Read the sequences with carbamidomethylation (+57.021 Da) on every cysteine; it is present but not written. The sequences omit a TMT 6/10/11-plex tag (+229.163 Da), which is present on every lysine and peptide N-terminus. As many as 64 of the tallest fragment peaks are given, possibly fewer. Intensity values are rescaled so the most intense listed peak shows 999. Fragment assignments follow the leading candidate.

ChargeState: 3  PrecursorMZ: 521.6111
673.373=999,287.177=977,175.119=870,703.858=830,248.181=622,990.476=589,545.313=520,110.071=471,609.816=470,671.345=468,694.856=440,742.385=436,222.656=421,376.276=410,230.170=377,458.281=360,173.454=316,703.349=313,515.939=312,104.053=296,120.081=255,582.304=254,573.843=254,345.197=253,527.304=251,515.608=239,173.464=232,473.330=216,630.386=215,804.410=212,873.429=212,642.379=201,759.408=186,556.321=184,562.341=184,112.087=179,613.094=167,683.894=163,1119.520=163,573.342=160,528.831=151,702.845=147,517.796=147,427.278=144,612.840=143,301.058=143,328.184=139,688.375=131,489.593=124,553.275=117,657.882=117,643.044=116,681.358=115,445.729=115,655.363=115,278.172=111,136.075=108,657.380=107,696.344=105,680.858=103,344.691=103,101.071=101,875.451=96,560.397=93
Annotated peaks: b4 (673.373), y4^2 (287.177), y1 (175.119), b7 (990.476), b3 (545.313), y10^2 (609.816), y5-NH3 (671.345), b10^2 (694.856), y6-NH3 (742.385), y3^2 (222.656), cleaved tag (230.170), b2 (458.281), prec-NH3^3 (515.939), imm M (104.053), b1 (345.197), b3-H2O (527.304), prec-H2O^3 (515.608), b5 (804.410), y7-NH3 (873.429), y6 (759.408), y4-NH3 (556.321), imm R-NH3 (112.087), b8 (1119.520), y4 (573.342), y3-NH3 (427.278), y5 (688.375), y9^2 (553.275), y7^2 (445.729), b4-H2O (655.363), y4-H2O^2 (278.172), y5^2 (344.691), imm Q (101.071), b6 (875.451)
Peptide: DLSQMADELRR (secure, 99%)
Chemical formula: C61[13C]4H112N19[15N]O22S | Calculated monoisotopic mass: 1561.8085 Da | Mass error: +1.9 ppm | Bond coverage: 9 of 10 | Species: Homo sapiens | Precursor neutral mass: 1561.811 Da | Residues whose order the peaks leave open: L9-R10

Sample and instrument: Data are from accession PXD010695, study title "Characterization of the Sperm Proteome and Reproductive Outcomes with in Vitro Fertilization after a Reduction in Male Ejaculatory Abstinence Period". The origin of the sample is Homo sapiens. The study asks why semen from a short ejaculatory abstinence gives better sperm quality and IVF outcomes. Normal men gave a semen sample after 3–7 days of abstinence and a second one after 1–3 hours, and sperm proteomes and protein lysine modifications were compared between the two abstinence periods. Conditions of this sample: material: sperm from semen; clinical group: normal. Peptides were produced with trypsin as the protease. The fragmentation method was HCD, and the measurements were made on Orbitrap Fusion.